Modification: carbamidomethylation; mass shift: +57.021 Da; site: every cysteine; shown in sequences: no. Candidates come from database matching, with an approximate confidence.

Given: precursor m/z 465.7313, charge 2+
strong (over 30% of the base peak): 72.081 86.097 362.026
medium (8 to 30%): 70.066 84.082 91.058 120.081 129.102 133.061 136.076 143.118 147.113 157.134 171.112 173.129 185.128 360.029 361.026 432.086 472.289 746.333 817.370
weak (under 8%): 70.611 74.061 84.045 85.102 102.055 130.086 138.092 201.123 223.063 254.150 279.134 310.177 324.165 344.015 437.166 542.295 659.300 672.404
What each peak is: y1 +K at 147.113 | y2 +Y at 310.177 | y5 +SDF at 659.300 | y6 +S at 746.333 | y7 +A at 817.370 | b2 +IA at 185.128 | y1-H2O at 129.102 | y1-NH3 at 130.086 | b3-H2O at 254.150 | a2 at 157.134 | int. SSDF at 437.166 | immonium K-NH3 at 84.082 | immonium L/I at 86.097 | immonium F at 120.081 | immonium Y at 136.076
Putative peptide: IASSDFYK [99%]
PTMs: none
Molecular formula: C43H63N9O14
Monoisotopic mass: 929.4494 Da
Precursor error: -1.5 ppm
Share of listed intensity explained: 49%
Bonds covered: 5 of 7
Protein's organism: Flavobacterium johnsoniae
Measured neutral mass: 929.448 Da
Residues the ladder does not order: S4-F6

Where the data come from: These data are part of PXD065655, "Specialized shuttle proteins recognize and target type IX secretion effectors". The sample was sourced from Flavobacterium johnsoniae. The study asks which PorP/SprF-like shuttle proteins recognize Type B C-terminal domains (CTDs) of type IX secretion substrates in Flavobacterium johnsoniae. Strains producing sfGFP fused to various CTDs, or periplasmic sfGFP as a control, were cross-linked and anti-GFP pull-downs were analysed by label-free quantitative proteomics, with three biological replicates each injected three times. Conditions of this sample: strain: CJ1827 (streptomycin-resistant derivative of ATCC 17061); material: cell lysate; medium: Casitone Yeast Extract (CYE); extract: anti-GFP co-immunoprecipitation after DSSO cross-linking. Enzyme: trypsin. Note that the instrument was Q Exactive Plus. These are deconvoluted peaks, so an ion of higher charge, the precursor included, can appear at its 1+ m/z.